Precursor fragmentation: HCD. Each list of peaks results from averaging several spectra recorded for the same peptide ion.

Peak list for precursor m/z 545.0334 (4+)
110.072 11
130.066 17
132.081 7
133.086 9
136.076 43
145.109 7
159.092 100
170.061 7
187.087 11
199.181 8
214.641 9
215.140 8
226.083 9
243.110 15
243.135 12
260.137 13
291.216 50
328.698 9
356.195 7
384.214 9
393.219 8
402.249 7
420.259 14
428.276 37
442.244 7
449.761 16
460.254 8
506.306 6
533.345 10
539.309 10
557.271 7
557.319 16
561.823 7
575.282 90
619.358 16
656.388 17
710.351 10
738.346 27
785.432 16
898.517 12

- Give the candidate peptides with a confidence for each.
  - [iTRAQ4plex]-DLSDYWNQLLEVEHK[iTRAQ4plex] (prob. 99%)

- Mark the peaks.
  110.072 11 imm. H
130.066 17 unassigned
132.081 7 unassigned
133.086 9 unassigned
136.076 43 imm. Y
145.109 7 tag ion
159.092 100 imm. W
170.061 7 unassigned
187.087 11 unassigned
199.181 8 unassigned
214.641 9 y2++
215.140 8 internal LE-CO
226.083 9 unassigned
243.110 15 internal NQ
243.135 12 internal LE
260.137 13 b1+
291.216 50 y1+
328.698 9 y4++
356.195 7 internal NQL
384.214 9 y5-H2O++
393.219 8 y5++
402.249 7 unassigned
420.259 14 unassigned
428.276 37 y2+
442.244 7 b3-H2O+
449.761 16 y6++
460.254 8 b3+
506.306 6 y7++
533.345 10 unassigned
539.309 10 y3-H2O+
557.271 7 b4-H2O+
557.319 16 y3+
561.823 7 y8-NH3++
575.282 90 b4+
619.358 16 unassigned
656.388 17 y4+
710.351 10 a5+
738.346 27 b5+
785.432 16 y5+
898.517 12 y6+

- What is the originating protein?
  Phosphoethanolamine N-methyltransferase (PMT, Q8IDQ9), residues 205 to 219.

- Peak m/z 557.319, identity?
  m/z 557.319 corresponds to y3+, i.e. the last 3 residues (EHK), charge 1+.